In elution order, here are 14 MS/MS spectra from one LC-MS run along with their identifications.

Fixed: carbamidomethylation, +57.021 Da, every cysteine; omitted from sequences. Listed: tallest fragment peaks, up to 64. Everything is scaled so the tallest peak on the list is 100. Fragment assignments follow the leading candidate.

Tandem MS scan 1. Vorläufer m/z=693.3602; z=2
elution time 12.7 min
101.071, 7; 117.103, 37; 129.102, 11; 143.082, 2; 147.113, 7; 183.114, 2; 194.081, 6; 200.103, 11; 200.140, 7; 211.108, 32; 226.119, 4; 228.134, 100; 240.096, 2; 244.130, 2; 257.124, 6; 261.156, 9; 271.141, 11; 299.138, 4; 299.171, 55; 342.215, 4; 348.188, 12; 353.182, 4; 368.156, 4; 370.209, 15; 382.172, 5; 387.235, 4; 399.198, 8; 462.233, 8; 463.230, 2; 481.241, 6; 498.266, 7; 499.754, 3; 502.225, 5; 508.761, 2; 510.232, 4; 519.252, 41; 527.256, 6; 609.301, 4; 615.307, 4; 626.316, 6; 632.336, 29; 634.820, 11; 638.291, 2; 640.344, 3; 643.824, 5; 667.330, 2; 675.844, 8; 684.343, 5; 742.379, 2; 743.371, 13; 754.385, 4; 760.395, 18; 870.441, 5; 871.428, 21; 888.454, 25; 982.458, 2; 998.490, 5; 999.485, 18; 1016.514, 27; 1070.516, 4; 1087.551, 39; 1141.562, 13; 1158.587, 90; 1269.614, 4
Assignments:
| m/z | ion |
|---|---|
| 147.113 | y1+ |
| 261.156 | y2+ |
| 348.188 | y3+ |
| 462.233 | y4+ |
| 519.252 | y5+ |
| 632.336 | y6+ |
| 760.395 | y7+ |
| 888.454 | y8+ |
| 1016.514 | y9+ |
| 508.761 | y9++ |
| 1087.551 | y10+ |
| 1158.587 | y11+ |
| 643.824 | y12++ |
| 228.134 | b2+ |
| 299.171 | b3+ |
| 370.209 | b4+ |
| 498.266 | b5+ |
| 754.385 | b7+ |
| 129.102 | y1-H2O+ |
| 244.130 | y2-NH3+ |
| 502.225 | y5-NH3+ |
| 615.307 | y6-NH3+ |
| 742.379 | y7-H2O+ |
| 743.371 | y7-NH3+ |
| 870.441 | y8-H2O+ |
| 871.428 | y8-NH3+ |
| 999.485 | y9-NH3+ |
| 499.754 | y9-H2O++ |
| 1070.516 | y10-NH3+ |
| 1141.562 | y11-NH3+ |
| 1269.614 | y12-NH3+ |
| 634.820 | y12-H2O++ |
| 211.108 | b2-NH3+ |
| 353.182 | b4-NH3+ |
| 481.241 | b5-NH3+ |
| 609.301 | b6-NH3+ |
| 200.140 | a2+ |
| 342.215 | a4+ |
| 143.082 | int(AA) |
| 200.103 | int(QA) |
| 257.124 | int(QQ) |
| 271.141 | int(QAA) |
| 399.198 | int(QAAQ) |
| 101.071 | immonium Q |
Proposed peptide: VQAAQQQLGNSNK
Chance of being right: 99%
Runners-up: none
Molecular formula: C56H96N20O21
Protein match: Calcium channel flower (NEZAVI_LOCUS1909, A0A9P0H0W9)
Residues: 155-167
Taxon: Nezara viridula
Measured neutral mass: 1384.706 Da

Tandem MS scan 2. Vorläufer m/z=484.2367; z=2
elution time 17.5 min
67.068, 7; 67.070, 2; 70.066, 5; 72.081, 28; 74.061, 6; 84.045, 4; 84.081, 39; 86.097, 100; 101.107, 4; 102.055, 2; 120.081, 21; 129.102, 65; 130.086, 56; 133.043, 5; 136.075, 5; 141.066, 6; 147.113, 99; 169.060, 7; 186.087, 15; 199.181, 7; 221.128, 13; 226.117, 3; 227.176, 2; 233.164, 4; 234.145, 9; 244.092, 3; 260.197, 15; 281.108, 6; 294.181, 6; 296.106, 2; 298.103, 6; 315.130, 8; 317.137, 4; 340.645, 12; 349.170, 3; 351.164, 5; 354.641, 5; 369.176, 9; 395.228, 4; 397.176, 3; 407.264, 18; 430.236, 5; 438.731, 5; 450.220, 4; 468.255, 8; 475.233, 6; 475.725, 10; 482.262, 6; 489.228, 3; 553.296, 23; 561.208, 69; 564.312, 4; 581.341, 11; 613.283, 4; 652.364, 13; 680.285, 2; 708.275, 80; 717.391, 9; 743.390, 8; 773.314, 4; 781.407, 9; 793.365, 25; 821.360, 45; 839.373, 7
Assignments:
| m/z | ion |
|---|---|
| 147.113 | y1+ |
| 260.197 | y2+ |
| 407.264 | y3+ |
| 317.137 | b2+ |
| 561.208 | b4+ |
| 281.108 | b4++ |
| 708.275 | b5+ |
| 354.641 | b5++ |
| 821.360 | b6+ |
| 129.102 | y1-H2O+ |
| 130.086 | y1-NH3+ |
| 133.043 | a1+ |
| 680.285 | a5+ |
| 793.365 | a6+ |
| 475.233 | prec-H2O++ |
| 475.725 | prec-NH3++ |
| 84.045 | immonium E-H2O |
| 84.081 | immonium K-NH3 |
| 86.097 | immonium L/I |
| 101.107 | immonium K |
| 102.055 | immonium E |
| 120.081 | immonium F |
Proposed peptide: CREDFLK
Chance of being right: 95%
Runners-up: none
Molecular formula: C41H66N12O13S
Measured neutral mass: 966.459 Da

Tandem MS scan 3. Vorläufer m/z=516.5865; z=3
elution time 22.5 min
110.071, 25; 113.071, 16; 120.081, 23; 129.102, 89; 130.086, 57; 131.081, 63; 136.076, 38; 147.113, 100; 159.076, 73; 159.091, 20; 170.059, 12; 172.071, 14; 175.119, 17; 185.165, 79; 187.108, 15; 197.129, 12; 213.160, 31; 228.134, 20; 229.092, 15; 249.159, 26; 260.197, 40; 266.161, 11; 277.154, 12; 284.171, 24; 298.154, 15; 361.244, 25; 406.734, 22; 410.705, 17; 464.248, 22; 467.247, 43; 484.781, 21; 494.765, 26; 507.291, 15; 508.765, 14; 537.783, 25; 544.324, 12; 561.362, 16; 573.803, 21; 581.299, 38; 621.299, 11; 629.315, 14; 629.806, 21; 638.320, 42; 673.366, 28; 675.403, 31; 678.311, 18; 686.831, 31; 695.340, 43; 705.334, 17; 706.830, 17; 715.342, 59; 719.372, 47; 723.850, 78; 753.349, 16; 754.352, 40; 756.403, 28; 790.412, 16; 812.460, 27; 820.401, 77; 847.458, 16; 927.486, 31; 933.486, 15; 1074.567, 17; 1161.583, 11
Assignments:
| m/z | ion |
|---|---|
| 147.113 | y1+ |
| 260.197 | y2+ |
| 361.244 | y3+ |
| 561.362 | y5+ |
| 675.403 | y6+ |
| 812.460 | y7+ |
| 406.734 | y7++ |
| 927.486 | y8+ |
| 464.248 | y8++ |
| 1074.567 | y9+ |
| 537.783 | y9++ |
| 1161.583 | y10+ |
| 581.299 | y10++ |
| 638.320 | y11++ |
| 695.340 | y12++ |
| 723.850 | y13++ |
| 159.076 | b2+ |
| 129.102 | y1-H2O+ |
| 130.086 | y1-NH3+ |
| 629.315 | y11-H2O++ |
| 629.806 | y11-NH3++ |
| 686.831 | y12-NH3++ |
| 715.342 | y13-NH3++ |
| 131.081 | a2+ |
| 172.071 | int(GN) |
| 229.092 | int(NN) |
| 110.071 | immonium H |
| 120.081 | immonium F |
Proposed peptide: TGNNSFDHNSLTLK
Chance of being right: 99%
Runners-up: none
Molecular formula: C65H102N20O24
Protein match: SRP54-type proteins GTP-binding domain-containing protein (NEZAVI_LOCUS11677, A0A9P0HJP5)
Residues: 42-55
Taxon: Nezara viridula
Measured neutral mass: 1546.738 Da

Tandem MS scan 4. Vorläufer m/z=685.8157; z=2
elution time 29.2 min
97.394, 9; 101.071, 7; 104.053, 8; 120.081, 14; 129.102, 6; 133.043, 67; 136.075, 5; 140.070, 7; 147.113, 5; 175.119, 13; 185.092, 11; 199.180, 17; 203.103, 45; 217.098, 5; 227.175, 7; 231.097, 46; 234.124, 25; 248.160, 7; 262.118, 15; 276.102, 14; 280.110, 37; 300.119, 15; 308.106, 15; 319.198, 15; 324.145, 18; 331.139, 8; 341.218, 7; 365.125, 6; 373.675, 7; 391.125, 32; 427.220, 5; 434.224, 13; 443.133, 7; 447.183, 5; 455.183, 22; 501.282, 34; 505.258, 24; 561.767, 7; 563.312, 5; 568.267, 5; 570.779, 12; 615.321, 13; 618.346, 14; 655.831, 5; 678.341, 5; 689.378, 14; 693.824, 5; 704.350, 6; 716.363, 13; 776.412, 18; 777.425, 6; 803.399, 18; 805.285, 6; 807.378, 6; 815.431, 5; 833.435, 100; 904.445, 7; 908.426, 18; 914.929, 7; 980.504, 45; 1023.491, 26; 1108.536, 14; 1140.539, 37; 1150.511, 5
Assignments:
| m/z | ion |
|---|---|
| 147.113 | y1+ |
| 248.160 | y2+ |
| 319.198 | y3+ |
| 434.224 | y4+ |
| 505.258 | y5+ |
| 618.346 | y6+ |
| 689.378 | y7+ |
| 776.412 | y8+ |
| 833.435 | y9+ |
| 980.504 | y10+ |
| 1140.539 | y11+ |
| 231.097 | b2+ |
| 391.125 | b3+ |
| 129.102 | y1-H2O+ |
| 815.431 | y9-H2O+ |
| 561.767 | y11-H2O++ |
| 203.103 | a2+ |
| 280.110 | int(CF-CO) |
| 308.106 | int(CF) |
| 365.125 | int(CFG) |
| 120.081 | immonium F |
| 133.043 | immonium C(cam) |
Proposed peptide: TECFGSALADATK
Chance of being right: 99%
Runners-up: none
Molecular formula: C57H91N15O22S
Protein match: Serine/threonine-protein phosphatase 5 (NEZAVI_LOCUS6633, A0A9P0H702)
Residues: 62-74
Taxon: Nezara viridula
Measured neutral mass: 1369.617 Da

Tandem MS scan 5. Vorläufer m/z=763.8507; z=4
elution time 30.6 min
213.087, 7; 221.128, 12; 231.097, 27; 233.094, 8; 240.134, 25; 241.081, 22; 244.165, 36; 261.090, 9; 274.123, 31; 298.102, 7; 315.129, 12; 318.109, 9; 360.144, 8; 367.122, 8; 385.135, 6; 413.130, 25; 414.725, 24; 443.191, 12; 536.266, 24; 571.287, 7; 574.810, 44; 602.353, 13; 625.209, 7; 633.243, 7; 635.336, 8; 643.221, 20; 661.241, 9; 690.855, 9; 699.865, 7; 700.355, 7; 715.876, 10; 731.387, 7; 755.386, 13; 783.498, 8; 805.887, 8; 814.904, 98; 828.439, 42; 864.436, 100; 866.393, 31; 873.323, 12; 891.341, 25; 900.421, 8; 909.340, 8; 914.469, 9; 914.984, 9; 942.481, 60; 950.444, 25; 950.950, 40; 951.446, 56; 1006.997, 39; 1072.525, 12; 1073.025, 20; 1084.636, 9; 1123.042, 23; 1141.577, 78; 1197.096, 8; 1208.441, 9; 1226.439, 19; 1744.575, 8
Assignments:
| m/z | ion |
|---|---|
| 244.165 | y2+ |
| 602.353 | y5+ |
| 731.387 | y6+ |
| 828.439 | y7+ |
| 414.725 | y7++ |
| 1141.577 | y10+ |
| 571.287 | y10++ |
| 635.336 | y11++ |
| 699.865 | y12++ |
| 814.904 | y14++ |
| 864.436 | y15++ |
| 942.481 | y17++ |
| 1006.997 | y18++ |
| 1072.525 | y19++ |
| 1123.042 | y20++ |
| 661.241 | b6+ |
| 909.340 | b8+ |
| 1226.439 | b11+ |
| 690.855 | y12-H2O++ |
| 755.386 | y13-H2O++ |
| 805.887 | y14-H2O++ |
| 241.081 | b2-H2O+ |
| 298.102 | b3-H2O+ |
| 413.130 | b4-H2O+ |
| 643.221 | b6-H2O+ |
| 891.341 | b8-H2O+ |
| 1208.441 | b11-H2O+ |
| 231.097 | a2+ |
| 233.094 | int(TM) |
| 261.090 | int(ME) |
| 318.109 | int(MEG) |
| 1073.025 | y19++ isotope |
Proposed peptide: EEGDETFTMEGVVTEEKPSEPETEKPK
Chance of being right: 99%
Runners-up: none
Molecular formula: C129H202N30O53S
Protein match: Uncharacterized protein (NEZAVI_LOCUS12289, A0A9P0HJG1)
Residues: 371-397
Taxon: Nezara viridula
Measured neutral mass: 3051.374 Da

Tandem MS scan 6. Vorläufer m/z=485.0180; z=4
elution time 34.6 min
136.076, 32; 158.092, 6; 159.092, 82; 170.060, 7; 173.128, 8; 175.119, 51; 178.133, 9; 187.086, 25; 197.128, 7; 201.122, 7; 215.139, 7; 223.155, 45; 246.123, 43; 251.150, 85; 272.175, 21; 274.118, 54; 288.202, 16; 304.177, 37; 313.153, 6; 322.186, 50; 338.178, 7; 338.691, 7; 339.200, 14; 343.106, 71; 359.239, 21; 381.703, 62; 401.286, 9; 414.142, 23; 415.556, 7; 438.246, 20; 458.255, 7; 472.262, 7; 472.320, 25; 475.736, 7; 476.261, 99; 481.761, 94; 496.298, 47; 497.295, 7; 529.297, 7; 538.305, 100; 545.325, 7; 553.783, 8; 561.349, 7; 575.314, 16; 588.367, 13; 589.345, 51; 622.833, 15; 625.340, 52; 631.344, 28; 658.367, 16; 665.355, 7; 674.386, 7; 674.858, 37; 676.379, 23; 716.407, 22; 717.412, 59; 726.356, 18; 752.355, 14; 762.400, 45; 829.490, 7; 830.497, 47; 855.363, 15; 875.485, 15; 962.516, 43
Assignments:
| m/z | ion |
|---|---|
| 175.119 | y1+ |
| 288.202 | y2+ |
| 359.239 | y3+ |
| 496.298 | y4+ |
| 625.340 | y5+ |
| 762.400 | y6+ |
| 381.703 | y6++ |
| 875.485 | y7+ |
| 438.246 | y7++ |
| 962.516 | y8+ |
| 481.761 | y8++ |
| 538.305 | y9++ |
| 631.344 | y10++ |
| 674.858 | y11++ |
| 251.150 | b2+ |
| 322.186 | b3+ |
| 476.261 | b5+ |
| 589.345 | b6+ |
| 676.379 | b7+ |
| 338.691 | b7++ |
| 158.092 | y1-NH3+ |
| 529.297 | y9-H2O++ |
| 622.833 | y10-NH3++ |
| 304.177 | b3-H2O+ |
| 458.255 | b5-H2O+ |
| 658.367 | b7-H2O+ |
| 223.155 | a2+ |
| 561.349 | a6+ |
| 173.128 | int(IS-CO) |
| 201.122 | int(IS) |
| 246.123 | int(SW-CO) |
| 274.118 | int(SW) |
| 339.200 | int(LAPG) |
| 159.092 | immonium W |
Proposed peptide: HLAPGISWISLHEHAIR
Chance of being right: 99%
Runners-up: none
Molecular formula: C89H137N27O22
Protein match: Xaa-Pro dipeptidase (NEZAVI_LOCUS4777, A0A9P0H3G8)
Residues: 324-340
Taxon: Nezara viridula
Measured neutral mass: 1936.043 Da

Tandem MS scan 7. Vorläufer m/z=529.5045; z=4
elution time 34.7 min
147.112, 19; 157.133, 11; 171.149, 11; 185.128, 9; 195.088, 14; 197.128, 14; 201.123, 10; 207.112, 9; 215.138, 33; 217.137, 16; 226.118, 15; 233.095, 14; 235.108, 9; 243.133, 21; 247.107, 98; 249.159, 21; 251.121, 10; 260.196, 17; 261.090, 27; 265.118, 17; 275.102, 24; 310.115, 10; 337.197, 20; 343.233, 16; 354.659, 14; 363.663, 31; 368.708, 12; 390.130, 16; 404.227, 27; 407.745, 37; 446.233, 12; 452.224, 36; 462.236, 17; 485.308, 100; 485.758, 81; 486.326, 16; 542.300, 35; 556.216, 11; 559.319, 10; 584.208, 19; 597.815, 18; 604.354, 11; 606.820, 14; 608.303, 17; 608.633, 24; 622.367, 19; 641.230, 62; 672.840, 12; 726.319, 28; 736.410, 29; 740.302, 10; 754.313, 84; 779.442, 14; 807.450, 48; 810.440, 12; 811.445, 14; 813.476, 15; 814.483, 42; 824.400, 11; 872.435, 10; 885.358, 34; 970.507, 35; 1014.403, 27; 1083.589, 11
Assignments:
| m/z | ion |
|---|---|
| 147.112 | y1+ |
| 260.196 | y2+ |
| 485.308 | y4+ |
| 622.367 | y5+ |
| 736.410 | y6+ |
| 368.708 | y6++ |
| 807.450 | y7+ |
| 404.227 | y7++ |
| 970.507 | y8+ |
| 485.758 | y8++ |
| 1083.589 | y9+ |
| 542.300 | y9++ |
| 606.820 | y10++ |
| 608.303 | y16+++ |
| 597.815 | y10-H2O++ |
| 275.102 | b2-H2O+ |
| 390.130 | b3-H2O+ |
| 584.208 | b5-H2O+ |
| 641.230 | b6-H2O+ |
| 754.313 | b7-H2O+ |
| 885.358 | b8-H2O+ |
| 1014.403 | b9-H2O+ |
| 265.118 | a2+ |
| 195.088 | int(GH) |
| 207.112 | int(YA-CO) |
| 215.138 | int(EL-CO) |
| 226.118 | int(PQ) |
| 233.095 | int(ME-CO) |
| 235.108 | int(YA) |
| 243.133 | int(EL) |
| 261.090 | int(ME) |
| 310.115 | int(DGH) |
| 462.236 | int(LYAN) |
| 608.633 | y16+++ isotope |
Proposed peptide: EYDGHGIMELYANHPQLK
Chance of being right: 99%
Runners-up: none
Molecular formula: C94H139N25O29S
Protein match: Phenylalanine--tRNA ligase beta subunit (NEZAVI_LOCUS14094, A0A9P0HQ38)
Residues: 193-210
Taxon: Nezara viridula
Measured neutral mass: 2113.989 Da

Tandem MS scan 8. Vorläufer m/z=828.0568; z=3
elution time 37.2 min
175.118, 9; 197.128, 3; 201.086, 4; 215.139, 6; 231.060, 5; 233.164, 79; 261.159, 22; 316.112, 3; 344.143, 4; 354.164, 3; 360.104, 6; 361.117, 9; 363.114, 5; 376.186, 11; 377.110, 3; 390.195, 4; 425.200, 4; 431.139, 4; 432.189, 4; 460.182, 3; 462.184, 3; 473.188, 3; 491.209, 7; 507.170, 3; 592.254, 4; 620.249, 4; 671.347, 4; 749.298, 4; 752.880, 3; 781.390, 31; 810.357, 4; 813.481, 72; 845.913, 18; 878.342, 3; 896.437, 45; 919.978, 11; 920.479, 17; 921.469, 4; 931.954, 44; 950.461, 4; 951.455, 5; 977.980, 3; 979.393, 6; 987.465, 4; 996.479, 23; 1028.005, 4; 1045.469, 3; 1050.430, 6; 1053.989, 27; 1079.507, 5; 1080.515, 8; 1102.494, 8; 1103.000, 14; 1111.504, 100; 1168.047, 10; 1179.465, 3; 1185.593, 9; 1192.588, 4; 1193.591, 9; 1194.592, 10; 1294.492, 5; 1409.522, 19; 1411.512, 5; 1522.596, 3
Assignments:
| m/z | ion |
|---|---|
| 175.118 | y1+ |
| 813.481 | y7+ |
| 1185.593 | y10+ |
| 671.347 | y11++ |
| 752.880 | y12++ |
| 781.390 | y13++ |
| 845.913 | y14++ |
| 896.437 | y15++ |
| 931.954 | y16++ |
| 996.479 | y17++ |
| 1053.989 | y18++ |
| 1111.504 | y19++ |
| 1168.047 | y20++ |
| 261.159 | b2+ |
| 376.186 | b3+ |
| 491.209 | b4+ |
| 620.249 | b5+ |
| 987.465 | y17-H2O++ |
| 1045.469 | y18-NH3++ |
| 1102.494 | y19-H2O++ |
| 233.164 | a2+ |
| 201.086 | int(EA) |
| 231.060 | int(DD) |
| 316.112 | int(DEA) |
| 344.143 | int(LDD) |
| 360.104 | int(DDE) |
| 431.139 | int(DDEA) |
| 473.188 | int(LDDE) |
| 1103.000 | y19-H2O++ isotope |
Proposed peptide: FLDDEATEGYRPCDPSVIIER
Chance of being right: 99%
Runners-up: none
Molecular formula: C107H164N28O38S
Protein match: Spectrin beta chain (NEZAVI_LOCUS1496, A0A9P0E8D2)
Residues: 588-608
Taxon: Nezara viridula
Measured neutral mass: 2481.149 Da

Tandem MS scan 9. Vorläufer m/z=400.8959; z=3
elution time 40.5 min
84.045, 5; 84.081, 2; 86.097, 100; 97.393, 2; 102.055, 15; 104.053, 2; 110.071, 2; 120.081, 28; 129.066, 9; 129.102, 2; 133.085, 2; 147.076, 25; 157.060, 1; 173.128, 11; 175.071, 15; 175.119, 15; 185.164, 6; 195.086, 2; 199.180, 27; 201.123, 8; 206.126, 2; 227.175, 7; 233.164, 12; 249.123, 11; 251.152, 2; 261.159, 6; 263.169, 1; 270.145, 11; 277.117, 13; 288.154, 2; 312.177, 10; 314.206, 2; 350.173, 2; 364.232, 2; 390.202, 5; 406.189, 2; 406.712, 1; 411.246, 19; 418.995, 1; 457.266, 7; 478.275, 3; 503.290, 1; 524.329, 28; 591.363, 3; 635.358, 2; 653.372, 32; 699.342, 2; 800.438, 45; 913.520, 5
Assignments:
| m/z | ion |
|---|---|
| 175.119 | y1+ |
| 312.177 | y2+ |
| 411.246 | y3+ |
| 206.126 | y3++ |
| 524.329 | y4+ |
| 653.372 | y5+ |
| 800.438 | y6+ |
| 913.520 | y7+ |
| 457.266 | y7++ |
| 175.071 | b2+ |
| 288.154 | b3+ |
| 635.358 | y5-H2O+ |
| 157.060 | b2-H2O+ |
| 270.145 | b3-H2O+ |
| 147.076 | a2+ |
| 173.128 | int(SL-CO) |
| 199.180 | int(LI-CO) |
| 201.123 | int(SL) |
| 227.175 | int(LI) |
| 233.164 | int(IF-CO) |
| 249.123 | int(FE-CO) |
| 261.159 | int(IF) |
| 277.117 | int(FE) |
| 314.206 | int(SLI) |
| 390.202 | int(IFE) |
| 84.045 | immonium E-H2O |
| 86.097 | immonium L/I |
| 102.055 | immonium E |
| 110.071 | immonium H |
| 120.081 | immonium F |
Proposed peptide: SSLIFEIVHR
Chance of being right: 99%
Runners-up: none
Molecular formula: C55H89N15O15
Protein match: Uncharacterized protein (NEZAVI_LOCUS506, A0A9P0DW39)
Residues: 921-930
Taxon: Nezara viridula
Measured neutral mass: 1199.666 Da

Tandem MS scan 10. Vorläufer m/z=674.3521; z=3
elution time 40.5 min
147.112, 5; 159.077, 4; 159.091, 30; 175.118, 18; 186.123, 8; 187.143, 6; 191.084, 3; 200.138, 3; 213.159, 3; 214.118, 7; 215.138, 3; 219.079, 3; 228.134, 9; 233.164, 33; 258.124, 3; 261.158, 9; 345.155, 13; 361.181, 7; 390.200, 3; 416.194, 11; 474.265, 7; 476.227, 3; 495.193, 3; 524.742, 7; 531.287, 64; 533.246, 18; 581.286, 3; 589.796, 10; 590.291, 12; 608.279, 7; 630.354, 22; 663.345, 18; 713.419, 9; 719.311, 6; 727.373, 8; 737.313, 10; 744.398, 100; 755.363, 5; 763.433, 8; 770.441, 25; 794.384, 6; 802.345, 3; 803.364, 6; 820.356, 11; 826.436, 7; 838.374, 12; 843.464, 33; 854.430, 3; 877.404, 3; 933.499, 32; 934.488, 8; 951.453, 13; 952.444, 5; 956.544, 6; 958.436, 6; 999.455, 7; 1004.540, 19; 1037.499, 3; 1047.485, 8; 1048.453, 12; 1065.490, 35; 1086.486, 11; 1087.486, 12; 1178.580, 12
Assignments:
| m/z | ion |
|---|---|
| 175.118 | y1+ |
| 361.181 | y3+ |
| 474.265 | y4+ |
| 531.287 | y5+ |
| 630.354 | y6+ |
| 744.398 | y7+ |
| 843.464 | y8+ |
| 956.544 | y9+ |
| 495.193 | b4+ |
| 608.279 | b5+ |
| 737.313 | b6+ |
| 838.374 | b7+ |
| 951.453 | b8+ |
| 476.227 | b8++ |
| 1065.490 | b9+ |
| 533.246 | b9++ |
| 1178.580 | b10+ |
| 589.796 | b10++ |
| 727.373 | y7-NH3+ |
| 826.436 | y8-NH3+ |
| 719.311 | b6-H2O+ |
| 820.356 | b7-H2O+ |
| 1047.485 | b9-H2O+ |
| 1048.453 | b9-NH3+ |
| 524.742 | b9-NH3++ |
| 581.286 | b10-NH3++ |
| 1037.499 | a9+ |
| 186.123 | int(VN-CO) |
| 187.143 | int(TL-CO) |
| 200.138 | int(LN-CO) |
| 213.159 | int(LV) |
| 214.118 | int(VN) |
| 215.138 | int(TL) |
| 228.134 | int(LN) |
Proposed peptide: ENNHLETLNLVNVGLADR
Chance of being right: 99%
Runners-up: none
Molecular formula: C85H141N27O30
Protein match: Tropomodulin (NEZAVI_LOCUS15897, A0A9P0HU57)
Residues: 229-246
Taxon: Nezara viridula
Measured neutral mass: 2020.034 Da
Looks chimeric with: TGWAYGPENLIK, charge 2, m/z 674.85; its peaks: y1+ 147.112, b2+ 159.077, b3+ 345.155, b4+ 416.194, y6+ 713.419, y7+ 770.441, y8+ 933.499, y9+ 1004.540

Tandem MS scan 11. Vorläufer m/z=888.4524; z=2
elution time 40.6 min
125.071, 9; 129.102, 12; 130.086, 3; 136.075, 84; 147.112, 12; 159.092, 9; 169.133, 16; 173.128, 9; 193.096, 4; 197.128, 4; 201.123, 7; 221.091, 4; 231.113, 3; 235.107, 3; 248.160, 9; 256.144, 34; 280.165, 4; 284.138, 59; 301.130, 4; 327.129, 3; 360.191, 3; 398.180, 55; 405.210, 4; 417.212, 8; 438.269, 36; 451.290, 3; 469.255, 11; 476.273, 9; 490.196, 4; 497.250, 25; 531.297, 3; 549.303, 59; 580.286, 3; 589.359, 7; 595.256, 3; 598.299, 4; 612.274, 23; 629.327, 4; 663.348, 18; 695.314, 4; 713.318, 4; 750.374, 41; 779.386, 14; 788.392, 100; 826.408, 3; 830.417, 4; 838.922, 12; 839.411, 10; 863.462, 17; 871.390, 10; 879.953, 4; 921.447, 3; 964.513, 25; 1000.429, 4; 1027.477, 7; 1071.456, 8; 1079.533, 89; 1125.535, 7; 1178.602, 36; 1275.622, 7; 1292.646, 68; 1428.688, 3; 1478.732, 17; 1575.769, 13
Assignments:
| m/z | ion |
|---|---|
| 147.112 | y1+ |
| 248.160 | y2+ |
| 549.303 | y5+ |
| 663.348 | y6+ |
| 750.374 | y7+ |
| 863.462 | y8+ |
| 964.513 | y9+ |
| 1079.533 | y10+ |
| 1178.602 | y11+ |
| 1292.646 | y12+ |
| 1478.732 | y13+ |
| 1575.769 | y14+ |
| 788.392 | y14++ |
| 838.922 | y15++ |
| 201.123 | b2+ |
| 598.299 | b5+ |
| 129.102 | y1-H2O+ |
| 130.086 | y1-NH3+ |
| 531.297 | y5-H2O+ |
| 1275.622 | y12-NH3+ |
| 779.386 | y14-H2O++ |
| 280.165 | b3-H2O+ |
| 580.286 | b5-H2O+ |
| 173.128 | a2+ |
| 256.144 | int(PW-CO) |
| 284.138 | int(PW) |
| 301.130 | int(WN) |
| 398.180 | int(PWN) |
| 497.250 | int(PWNV) |
| 612.274 | int(PWNVD) |
| 159.092 | immonium W |
Proposed peptide: VTPWNVDTISNPGFTK
Chance of being right: 99%
Runners-up: none
Molecular formula: C81H122N20O25
Protein match: Hsp90 co-chaperone Cdc37 (NEZAVI_LOCUS10956, A0A9P0MSV4)
Residues: 402-417
Taxon: Nezara viridula
Measured neutral mass: 1774.890 Da

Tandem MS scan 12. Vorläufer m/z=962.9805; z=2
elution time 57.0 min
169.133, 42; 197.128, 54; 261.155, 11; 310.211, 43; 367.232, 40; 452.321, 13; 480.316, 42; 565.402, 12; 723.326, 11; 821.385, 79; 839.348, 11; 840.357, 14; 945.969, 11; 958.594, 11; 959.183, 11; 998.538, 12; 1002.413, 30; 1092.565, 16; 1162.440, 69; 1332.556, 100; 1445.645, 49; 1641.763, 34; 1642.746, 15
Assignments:
| m/z | ion |
|---|---|
| 261.155 | y2+ |
| 839.348 | y7+ |
| 1002.413 | y8+ |
| 1162.440 | y9+ |
| 1332.556 | y11+ |
| 1445.645 | y12+ |
| 723.326 | y12++ |
| 1641.763 | y14+ |
| 821.385 | y14++ |
| 480.316 | b5+ |
| 452.321 | a5+ |
| 169.133 | int(PV-CO) |
| 197.128 | int(PV) |
| 310.211 | int(IPV) |
| 367.232 | int(GIPV) |
Proposed peptide: IGIPVLGICYGMQMMNK
Chance of being right: 90%
Runners-up: none
Molecular formula: C84H141N21O22S4
Protein match: GMP synthase (glutamine-hydrolyzing) (NEZAVI_LOCUS15272, A0A9P0HT90)
Residues: 84-100
Taxon: Nezara viridula
Measured neutral mass: 1923.946 Da

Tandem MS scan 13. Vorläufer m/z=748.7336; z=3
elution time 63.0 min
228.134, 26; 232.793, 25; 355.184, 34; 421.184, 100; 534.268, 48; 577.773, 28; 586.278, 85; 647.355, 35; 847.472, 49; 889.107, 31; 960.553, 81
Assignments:
| m/z | ion |
|---|---|
| 421.184 | y3+ |
| 534.268 | y4+ |
| 647.355 | y5+ |
| 847.472 | y7+ |
| 960.553 | y8+ |
| 228.134 | b2+ |
Proposed peptide: QVINNACATQAILSILLNCK
Chance of being right: 90%
Runners-up: none
Molecular formula: C95H166N28O30S2
Protein match: Ubiquitin carboxyl-terminal hydrolase (NEZAVI_LOCUS5711, A0A9P0EHL9)
Residues: 82-101
Taxon: Nezara viridula
Measured neutral mass: 2243.179 Da

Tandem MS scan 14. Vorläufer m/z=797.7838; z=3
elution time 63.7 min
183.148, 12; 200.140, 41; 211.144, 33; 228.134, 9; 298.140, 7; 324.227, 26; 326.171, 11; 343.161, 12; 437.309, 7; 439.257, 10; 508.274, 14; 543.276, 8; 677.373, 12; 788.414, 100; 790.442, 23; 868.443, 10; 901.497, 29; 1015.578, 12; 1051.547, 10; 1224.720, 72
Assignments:
| m/z | ion |
|---|---|
| 788.414 | y8+ |
| 901.497 | y9+ |
| 1224.720 | y12+ |
| 228.134 | b2+ |
| 343.161 | b3+ |
| 543.276 | b5+ |
| 868.443 | b8+ |
| 200.140 | a2+ |
| 183.148 | int(PI-CO) |
| 211.144 | int(PI) |
| 324.227 | int(PLI) |
| 326.171 | int(PID) |
| 437.309 | int(PLII) |
| 439.257 | int(PIDL) |
Proposed peptide: NIDVTPIDLSVPLIIPGLASSEK
Chance of being right: 90%
Runners-up: none
Molecular formula: C108H183N25O35
Protein match: AP-3 complex subunit delta (NEZAVI_LOCUS6057, A0A9P0H5K7)
Residues: 694-716
Taxon: Nezara viridula
Measured neutral mass: 2390.330 Da

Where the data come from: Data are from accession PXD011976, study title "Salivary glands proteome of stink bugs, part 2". Organism: Nezara viridula. Salivary glands from four mature females dissected, crushed and sonicated in extraction buffer; reduced, alkylated, cleaned up with a 2D Clean-Up Kit, digested in solution with trypsin; LC-MS/MS on Q Exactive Plus, positive ion mode. Sample details: material: salivary glands; sex and stage: mature female; extract: soluble protein extract, trypsin digest. Enzyme used for proteolysis: trypsin. Acquisition instrument: Q Exactive Plus.